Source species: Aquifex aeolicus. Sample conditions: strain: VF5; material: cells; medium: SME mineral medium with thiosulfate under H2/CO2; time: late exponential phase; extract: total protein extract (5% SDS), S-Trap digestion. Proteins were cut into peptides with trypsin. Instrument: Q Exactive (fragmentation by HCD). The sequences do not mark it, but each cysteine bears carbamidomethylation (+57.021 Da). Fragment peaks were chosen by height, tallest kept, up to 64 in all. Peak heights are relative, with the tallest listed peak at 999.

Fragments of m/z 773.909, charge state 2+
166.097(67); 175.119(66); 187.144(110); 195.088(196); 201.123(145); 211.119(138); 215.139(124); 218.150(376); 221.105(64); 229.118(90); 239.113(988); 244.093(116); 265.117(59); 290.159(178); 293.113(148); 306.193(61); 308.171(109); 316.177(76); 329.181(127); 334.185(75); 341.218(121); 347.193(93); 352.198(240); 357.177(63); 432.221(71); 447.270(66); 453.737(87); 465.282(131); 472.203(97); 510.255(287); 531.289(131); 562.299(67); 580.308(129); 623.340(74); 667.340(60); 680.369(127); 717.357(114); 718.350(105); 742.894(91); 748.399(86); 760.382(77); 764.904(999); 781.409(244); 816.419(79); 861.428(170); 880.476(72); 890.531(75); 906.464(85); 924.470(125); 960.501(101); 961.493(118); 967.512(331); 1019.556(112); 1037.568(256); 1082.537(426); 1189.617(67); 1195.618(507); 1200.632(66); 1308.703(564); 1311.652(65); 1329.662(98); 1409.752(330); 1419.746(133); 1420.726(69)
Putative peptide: HTIIDSVTGLYEAK (confidence 99%)
Formula: C69H111N17O23
Calculated monoisotopic mass: 1545.8039 Da
Matched intensity: 74%
Bonds covered: 11 of 13
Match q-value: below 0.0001
Protein match: KaiC domain-containing protein (aq_204, O66582)
Taxon: Aquifex aeolicus
Labelled peaks: internal TI-28 (187.14) | y2-17 (201.12) | a2 (211.12) | internal TI (215.14) | y2 (218.15) | b2-18 (221.11) | b2 (239.11) | internal YE-28 (265.12) | internal YE (293.11) | y3-18 (329.18) | b3-18 (334.19) | y3 (347.19) | b3 (352.20) | b4-18 (447.27) | b9-18^2+ (453.74) | b4 (465.28) | y4 (510.26) | b5-18 (562.30) | b5 (580.31) | y5 (623.34) | b6 (667.34) | b7-18 (748.40) | precursor-18^2+ (764.90) | y7 (781.41) | y8 (880.48) | b9-18 (906.46) | b9 (924.47) | y9 (967.51) | b10-18 (1019.56) | b10 (1037.57) | y10 (1082.54) | y11 (1195.62) | b11 (1200.63) | y12 (1308.70) | b12-18 (1311.65) | b12 (1329.66) | y13 (1409.75)
Likely co-fragmented peptide: DLQDLVTGEEAVQK, charge 2, m/z 772.89; its peaks: b2 (229.12) | b3 (357.18) | b4 (472.20) | y7 (760.38) | y8 (861.43) | y9 (960.50)